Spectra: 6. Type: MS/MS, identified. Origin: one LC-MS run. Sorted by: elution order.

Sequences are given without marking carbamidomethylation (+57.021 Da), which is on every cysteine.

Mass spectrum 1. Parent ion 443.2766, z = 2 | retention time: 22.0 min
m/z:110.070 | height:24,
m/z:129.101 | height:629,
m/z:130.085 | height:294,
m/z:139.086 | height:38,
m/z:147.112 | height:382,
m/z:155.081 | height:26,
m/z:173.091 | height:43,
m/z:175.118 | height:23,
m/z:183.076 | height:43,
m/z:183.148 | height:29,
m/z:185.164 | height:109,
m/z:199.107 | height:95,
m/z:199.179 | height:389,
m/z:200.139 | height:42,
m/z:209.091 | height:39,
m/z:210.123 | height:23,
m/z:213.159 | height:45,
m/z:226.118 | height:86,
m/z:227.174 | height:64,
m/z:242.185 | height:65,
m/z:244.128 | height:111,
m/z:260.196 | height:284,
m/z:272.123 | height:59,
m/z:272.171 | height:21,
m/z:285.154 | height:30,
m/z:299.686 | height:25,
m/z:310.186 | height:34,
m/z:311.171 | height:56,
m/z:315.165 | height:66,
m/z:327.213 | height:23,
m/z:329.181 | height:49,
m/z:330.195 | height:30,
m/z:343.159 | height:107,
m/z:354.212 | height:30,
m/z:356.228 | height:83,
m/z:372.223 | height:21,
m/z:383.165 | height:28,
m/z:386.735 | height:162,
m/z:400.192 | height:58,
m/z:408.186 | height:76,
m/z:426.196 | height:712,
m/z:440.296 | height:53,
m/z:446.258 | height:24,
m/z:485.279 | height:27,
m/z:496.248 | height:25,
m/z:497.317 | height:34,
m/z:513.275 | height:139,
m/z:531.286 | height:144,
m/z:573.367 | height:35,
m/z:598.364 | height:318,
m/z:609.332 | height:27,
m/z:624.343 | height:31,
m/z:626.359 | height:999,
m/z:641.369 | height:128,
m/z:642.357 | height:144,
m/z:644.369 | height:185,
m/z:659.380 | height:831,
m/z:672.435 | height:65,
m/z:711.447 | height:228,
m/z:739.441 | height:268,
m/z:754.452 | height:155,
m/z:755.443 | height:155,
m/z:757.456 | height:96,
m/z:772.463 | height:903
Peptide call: ILGRGELK 0.99
Molecular formula: C39H72N12O11
Calculated monoisotopic mass: 884.5444 Da
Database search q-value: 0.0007
Order taken from the database: G3-R4
Fragment annotation:
147.112 → y1
260.196 → y2
446.258 → y4
659.380 → y6
330.195 → y6 2+
772.463 → y7
386.735 → y7 2+
227.174 → b2
440.296 → b4
497.317 → b5
626.359 → b6
739.441 → b7
129.101 → y1-H2O
130.085 → y1-NH3
242.185 → y2-H2O
641.369 → y6-H2O
642.357 → y6-NH3
754.452 → y7-H2O
755.443 → y7-NH3
609.332 → b6-NH3
199.179 → a2
598.364 → a6
711.447 → a7
327.213 → int LGR
400.192 → int GRGE

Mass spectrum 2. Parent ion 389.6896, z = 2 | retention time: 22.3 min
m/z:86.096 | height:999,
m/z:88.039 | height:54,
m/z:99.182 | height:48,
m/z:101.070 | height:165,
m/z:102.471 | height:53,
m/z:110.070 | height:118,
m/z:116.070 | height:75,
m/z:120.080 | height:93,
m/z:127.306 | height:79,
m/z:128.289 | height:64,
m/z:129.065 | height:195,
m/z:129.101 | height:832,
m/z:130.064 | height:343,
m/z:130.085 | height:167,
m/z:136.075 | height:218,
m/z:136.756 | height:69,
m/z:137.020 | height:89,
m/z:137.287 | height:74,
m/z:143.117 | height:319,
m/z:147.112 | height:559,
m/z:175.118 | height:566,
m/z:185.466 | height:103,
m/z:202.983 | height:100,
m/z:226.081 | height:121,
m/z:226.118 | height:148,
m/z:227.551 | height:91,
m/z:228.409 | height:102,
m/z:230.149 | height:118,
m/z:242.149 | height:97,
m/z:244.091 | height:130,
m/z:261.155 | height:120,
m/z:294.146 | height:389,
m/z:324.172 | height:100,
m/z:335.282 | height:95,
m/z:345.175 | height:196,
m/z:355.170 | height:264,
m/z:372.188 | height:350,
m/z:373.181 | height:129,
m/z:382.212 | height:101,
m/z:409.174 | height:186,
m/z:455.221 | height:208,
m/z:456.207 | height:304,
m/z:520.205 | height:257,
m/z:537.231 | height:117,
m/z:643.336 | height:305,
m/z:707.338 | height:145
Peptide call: AGLQDM(+15.99)K 0.99
Molecular formula: C31H55N9O12S
Calculated monoisotopic mass: 777.3691 Da
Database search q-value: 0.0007
Order taken from the database: none
Fragment annotation:
147.112 → y1
294.146 → y2
409.174 → y3
537.231 → y4
707.338 → y6
129.065 → b2
242.149 → b3
129.101 → y1-H2O
130.085 → y1-NH3
230.149 → y2-CH4SO
345.175 → y3-CH4SO
520.205 → y4-NH3
643.336 → y6-CH4SO
101.070 → a2
86.096 → imm L/I
88.039 → imm D

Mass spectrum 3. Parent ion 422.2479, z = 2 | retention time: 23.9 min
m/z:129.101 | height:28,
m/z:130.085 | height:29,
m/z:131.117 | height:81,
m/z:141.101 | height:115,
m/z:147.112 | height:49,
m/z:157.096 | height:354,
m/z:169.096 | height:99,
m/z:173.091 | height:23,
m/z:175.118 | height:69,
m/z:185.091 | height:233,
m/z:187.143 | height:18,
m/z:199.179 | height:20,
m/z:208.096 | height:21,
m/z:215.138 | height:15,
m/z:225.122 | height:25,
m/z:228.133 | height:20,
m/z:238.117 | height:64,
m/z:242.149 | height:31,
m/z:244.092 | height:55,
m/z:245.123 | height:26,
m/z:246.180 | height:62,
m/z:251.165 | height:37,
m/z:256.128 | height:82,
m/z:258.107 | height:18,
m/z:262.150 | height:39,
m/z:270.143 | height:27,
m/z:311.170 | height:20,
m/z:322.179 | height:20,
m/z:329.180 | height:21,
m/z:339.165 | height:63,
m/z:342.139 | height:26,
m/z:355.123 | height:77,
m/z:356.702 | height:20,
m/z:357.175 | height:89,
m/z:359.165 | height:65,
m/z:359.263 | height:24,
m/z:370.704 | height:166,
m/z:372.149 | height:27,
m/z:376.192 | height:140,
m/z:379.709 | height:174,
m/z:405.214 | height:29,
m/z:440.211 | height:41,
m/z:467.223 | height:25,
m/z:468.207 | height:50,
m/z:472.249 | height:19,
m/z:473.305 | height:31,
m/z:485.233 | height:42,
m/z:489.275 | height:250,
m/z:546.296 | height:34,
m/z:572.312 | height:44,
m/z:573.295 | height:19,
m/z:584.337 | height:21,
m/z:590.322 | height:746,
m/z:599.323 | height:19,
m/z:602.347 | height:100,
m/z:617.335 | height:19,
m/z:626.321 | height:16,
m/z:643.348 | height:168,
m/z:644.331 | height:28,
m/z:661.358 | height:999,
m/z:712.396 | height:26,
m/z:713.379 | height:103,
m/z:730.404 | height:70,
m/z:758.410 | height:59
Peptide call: LQENLVK 0.90
Molecular formula: C37H66N10O12
Calculated monoisotopic mass: 842.4862 Da
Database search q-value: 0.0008
Order taken from the database: none
Fragment annotation:
147.112 → y1
246.180 → y2
359.263 → y3
473.305 → y4
602.347 → y5
730.404 → y6
242.149 → b2
485.233 → b4
129.101 → y1-H2O
130.085 → y1-NH3
584.337 → y5-H2O
712.396 → y6-H2O
713.379 → y6-NH3
356.702 → y6-H2O 2+
225.122 → b2-NH3
467.223 → b4-H2O
468.207 → b4-NH3

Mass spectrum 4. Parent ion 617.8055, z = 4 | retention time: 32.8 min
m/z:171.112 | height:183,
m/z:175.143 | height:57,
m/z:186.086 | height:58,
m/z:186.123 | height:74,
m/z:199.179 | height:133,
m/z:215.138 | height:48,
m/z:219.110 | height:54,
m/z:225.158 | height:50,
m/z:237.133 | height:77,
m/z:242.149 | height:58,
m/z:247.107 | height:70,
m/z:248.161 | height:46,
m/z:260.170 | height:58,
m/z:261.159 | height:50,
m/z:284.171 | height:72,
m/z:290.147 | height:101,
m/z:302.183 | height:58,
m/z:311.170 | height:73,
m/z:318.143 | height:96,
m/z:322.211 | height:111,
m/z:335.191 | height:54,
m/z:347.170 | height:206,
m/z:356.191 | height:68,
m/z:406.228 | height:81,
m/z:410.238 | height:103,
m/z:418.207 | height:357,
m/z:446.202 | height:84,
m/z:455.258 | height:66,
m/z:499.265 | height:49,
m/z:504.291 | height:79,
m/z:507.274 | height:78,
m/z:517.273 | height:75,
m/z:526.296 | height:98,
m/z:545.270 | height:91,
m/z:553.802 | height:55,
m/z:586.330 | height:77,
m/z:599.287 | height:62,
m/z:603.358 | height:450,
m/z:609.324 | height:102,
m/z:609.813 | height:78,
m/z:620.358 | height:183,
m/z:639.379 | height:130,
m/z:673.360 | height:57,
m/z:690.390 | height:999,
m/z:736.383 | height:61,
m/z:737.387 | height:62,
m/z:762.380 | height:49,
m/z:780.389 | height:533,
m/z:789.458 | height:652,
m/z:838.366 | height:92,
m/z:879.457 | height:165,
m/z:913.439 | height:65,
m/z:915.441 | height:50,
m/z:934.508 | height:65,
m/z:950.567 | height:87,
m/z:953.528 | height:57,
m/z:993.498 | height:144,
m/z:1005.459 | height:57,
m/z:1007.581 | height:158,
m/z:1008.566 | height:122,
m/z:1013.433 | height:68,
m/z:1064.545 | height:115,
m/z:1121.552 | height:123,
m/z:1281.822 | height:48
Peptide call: VHSFQNNEGLGDYGPTIILEHK 0.90
Molecular formula: C110H166N30O35
Calculated monoisotopic mass: 2467.2132 Da
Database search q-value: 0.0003
Order taken from the database: V1-H2, S3-Q5, N6-G9, L10-Y13, P15-I17, L19-E20, H21-K22
Fragment annotation:
284.171 → y2
526.296 → y4
639.379 → y5
950.567 → y8
1007.581 → y9
504.291 → y9 2+
237.133 → b2
599.287 → b5
1013.433 → b9
915.441 → b17 2+

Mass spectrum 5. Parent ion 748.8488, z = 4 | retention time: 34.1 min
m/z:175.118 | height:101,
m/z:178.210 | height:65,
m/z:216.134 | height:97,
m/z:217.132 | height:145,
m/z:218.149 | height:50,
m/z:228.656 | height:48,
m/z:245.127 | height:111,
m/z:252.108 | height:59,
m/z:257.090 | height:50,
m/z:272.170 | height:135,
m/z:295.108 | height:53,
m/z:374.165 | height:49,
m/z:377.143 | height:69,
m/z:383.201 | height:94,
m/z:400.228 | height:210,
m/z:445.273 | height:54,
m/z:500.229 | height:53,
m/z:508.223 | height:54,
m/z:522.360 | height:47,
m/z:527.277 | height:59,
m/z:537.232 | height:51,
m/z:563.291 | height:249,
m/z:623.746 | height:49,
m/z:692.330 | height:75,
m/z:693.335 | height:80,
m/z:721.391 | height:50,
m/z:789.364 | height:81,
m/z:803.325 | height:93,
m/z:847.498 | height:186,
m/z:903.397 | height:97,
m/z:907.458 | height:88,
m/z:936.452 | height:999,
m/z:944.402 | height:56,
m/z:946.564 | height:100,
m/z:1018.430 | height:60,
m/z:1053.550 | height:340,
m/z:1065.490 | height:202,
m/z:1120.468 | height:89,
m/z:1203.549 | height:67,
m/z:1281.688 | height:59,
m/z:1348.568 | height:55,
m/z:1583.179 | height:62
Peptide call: SKGDKPFFSLM(+15.99)FSTSNHEPFEYPAGR 0.90
Molecular formula: C136H194N34O41S
Calculated monoisotopic mass: 2991.3861 Da
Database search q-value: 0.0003
Order taken from the database: S1-K2, G3-F8, S9-H17, P19-F20, P23-G25
Fragment annotation:
175.118 → y1
400.228 → y4
563.291 → y5
692.330 → y6
936.452 → y8
1065.490 → y9
216.134 → b2
907.458 → b8
383.201 → y4-NH3
217.132 → int PF-CO
245.127 → int PF
252.108 → int NH
295.108 → int M(+15.99)F
537.232 → int PFEY

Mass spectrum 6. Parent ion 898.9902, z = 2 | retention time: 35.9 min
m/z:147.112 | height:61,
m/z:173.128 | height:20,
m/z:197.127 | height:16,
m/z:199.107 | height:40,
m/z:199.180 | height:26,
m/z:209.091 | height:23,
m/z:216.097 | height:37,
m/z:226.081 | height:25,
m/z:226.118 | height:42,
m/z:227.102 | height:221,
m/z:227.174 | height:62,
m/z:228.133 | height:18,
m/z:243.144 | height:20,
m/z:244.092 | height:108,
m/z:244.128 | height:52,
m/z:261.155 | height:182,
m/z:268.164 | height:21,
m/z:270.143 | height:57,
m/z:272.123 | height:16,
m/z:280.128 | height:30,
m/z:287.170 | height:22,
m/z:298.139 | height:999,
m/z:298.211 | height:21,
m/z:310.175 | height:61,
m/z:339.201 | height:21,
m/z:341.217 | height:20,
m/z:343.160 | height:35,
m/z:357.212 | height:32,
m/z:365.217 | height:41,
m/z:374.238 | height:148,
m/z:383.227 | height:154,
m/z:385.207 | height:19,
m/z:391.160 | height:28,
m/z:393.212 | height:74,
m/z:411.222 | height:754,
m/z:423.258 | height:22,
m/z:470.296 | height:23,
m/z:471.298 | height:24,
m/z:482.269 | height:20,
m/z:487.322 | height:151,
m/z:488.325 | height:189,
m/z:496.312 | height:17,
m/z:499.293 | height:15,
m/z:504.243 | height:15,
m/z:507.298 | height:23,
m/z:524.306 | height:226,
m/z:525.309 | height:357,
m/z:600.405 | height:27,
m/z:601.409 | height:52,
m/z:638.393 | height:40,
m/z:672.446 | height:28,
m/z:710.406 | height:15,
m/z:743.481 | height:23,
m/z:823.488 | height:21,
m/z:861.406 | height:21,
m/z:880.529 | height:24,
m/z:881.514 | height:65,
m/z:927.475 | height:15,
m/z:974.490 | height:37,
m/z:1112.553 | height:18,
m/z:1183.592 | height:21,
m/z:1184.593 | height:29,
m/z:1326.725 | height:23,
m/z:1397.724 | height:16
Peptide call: NEVKDQFIITSVIYK 0.90
Molecular formula: C83H133N19O25
Calculated monoisotopic mass: 1795.9720 Da
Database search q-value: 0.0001
Order taken from the database: N1-E2, D5-F7, T10-V12
Fragment annotation:
147.112 → y1
310.175 → y2
423.258 → y3
710.406 → y6
823.488 → y7
1326.725 → y11
244.092 → b2
343.160 → b3
861.406 → b7
974.490 → b8
226.081 → b2-H2O
216.097 → a2
Likely interfering peptide: LTALTLANAGHSVIAGMR (2+, m/z 898.49): y9 927.475, y11 1112.553, y12 1183.592, y14 1397.724

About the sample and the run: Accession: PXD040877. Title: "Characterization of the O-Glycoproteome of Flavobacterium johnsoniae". Material from Flavobacterium johnsoniae UW101 was analysed. Experimental condition: strain: UW101; material: soluble fraction; extract: SDS-PAGE gel bands, trypsin digest. The proteins had been digested by trypsin. The mass spectrometer used for acquisition was Orbitrap Fusion Lumos.